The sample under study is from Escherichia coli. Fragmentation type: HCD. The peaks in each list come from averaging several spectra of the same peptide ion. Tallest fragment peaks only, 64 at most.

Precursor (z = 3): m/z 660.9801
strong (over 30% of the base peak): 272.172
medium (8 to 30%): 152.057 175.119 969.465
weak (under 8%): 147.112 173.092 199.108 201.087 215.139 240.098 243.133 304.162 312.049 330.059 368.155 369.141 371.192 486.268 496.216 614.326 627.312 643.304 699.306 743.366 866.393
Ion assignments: 173.092 = internal AE-CO; 175.119 = y1; 201.087 = internal AE; 215.139 = a2; 243.133 = b2; 272.172 = y2; 371.192 = b3; 486.268 = y4; 614.326 = y5; 627.312 = b5; 743.366 = y6; 866.393 = b8-NH3; 969.465 = y8
Proposed peptides:
  LEQQQANAEPEEQVDPR, 99%
Chemical formula: C81H129N25O33
Monoisotopic mass: 1979.9185 Da
Cleavages seen: 9 of 16
Taxon: Escherichia coli